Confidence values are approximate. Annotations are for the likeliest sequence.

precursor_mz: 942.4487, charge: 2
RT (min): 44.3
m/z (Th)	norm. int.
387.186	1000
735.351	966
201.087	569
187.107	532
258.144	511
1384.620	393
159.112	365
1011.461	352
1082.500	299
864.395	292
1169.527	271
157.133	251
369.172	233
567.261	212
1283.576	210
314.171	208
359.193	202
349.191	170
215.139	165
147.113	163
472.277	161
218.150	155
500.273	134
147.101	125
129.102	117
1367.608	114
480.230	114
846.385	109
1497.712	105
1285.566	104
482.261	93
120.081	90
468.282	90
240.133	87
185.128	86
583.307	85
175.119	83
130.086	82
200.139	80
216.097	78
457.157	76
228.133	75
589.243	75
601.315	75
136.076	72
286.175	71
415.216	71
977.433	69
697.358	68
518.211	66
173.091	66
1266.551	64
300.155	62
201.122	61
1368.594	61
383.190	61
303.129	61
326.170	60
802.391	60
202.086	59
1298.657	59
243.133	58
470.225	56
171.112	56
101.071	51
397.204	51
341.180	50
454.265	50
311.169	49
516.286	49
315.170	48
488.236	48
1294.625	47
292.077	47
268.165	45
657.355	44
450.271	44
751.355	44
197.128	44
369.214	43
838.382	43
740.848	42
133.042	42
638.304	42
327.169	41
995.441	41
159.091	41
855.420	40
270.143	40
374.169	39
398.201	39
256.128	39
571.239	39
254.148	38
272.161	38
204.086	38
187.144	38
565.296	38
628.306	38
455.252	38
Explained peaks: 147.113 (y1 +K), 218.150 (y2 +A), 349.191 (y3 +M), 480.230 (y4 +M), 567.261 (y5 +S), 638.304 (y6 +A), 735.351 (y7 +P), 864.395 (y8 +E), 1011.461 (y9 +F), 1082.500 (y10 +A), 1169.527 (y11 +S), 1283.576 (y12 +N), 1384.620 (y13 +T), 1497.712 (y14 +I), 187.107 (b2 +SV), 258.144 (b3 +A), 387.186 (b4 +E), 500.273 (b5 +I), 601.315 (b6 +T), 802.391 (b8 +NS), 129.102 (y1-H2O), 130.086 (y1-NH3), 200.139 (y2-H2O), 201.122 (y2-NH3), 846.385 (y8-H2O), 1266.551 (y12-NH3), 740.848 (y14-NH3++), 240.133 (b3-H2O), 369.172 (b4-H2O), 482.261 (b5-H2O), 583.307 (b6-H2O), 855.420 (b9-H2O), 159.112 (a2), 359.193 (a4), 472.277 (a5), 171.112 (internal VA), 173.091 (internal AE-CO), 187.144 (internal IT-CO), 197.128 (internal IT-H2O), 201.087 (internal AE), 215.139 (internal IT), 216.097 (internal TN), 243.133 (internal EI), 256.128 (internal PAS), 300.155 (internal VAE), 303.129 (internal TNS), 314.171 (internal AEI), 374.169 (internal FEP), 415.216 (internal AEIT), 518.211 (internal PASMM), 589.243 (internal PASMMA), 120.081 (imm(F))
Proposed peptide: SVAEITNSAFEPASMMAK
Confidence in the match: 0.99
Alternative assignments: none found
PTMs: none
Cleavages seen: 16 of 17
Observed mass: 1882.883 Da
Residues the ladder does not order: S1-V2

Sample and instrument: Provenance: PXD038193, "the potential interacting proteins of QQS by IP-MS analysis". The sample was sourced from Arabidopsis thaliana. Sample details: material: anthers; time: flower stage 12-15; genotype: QQS overexpression (35S:QQS-GFP); extract: anti-GFP immunoprecipitation. The proteins had been digested by trypsin. For these measurements the instrument was LTQ and fragmentation was done by HCD.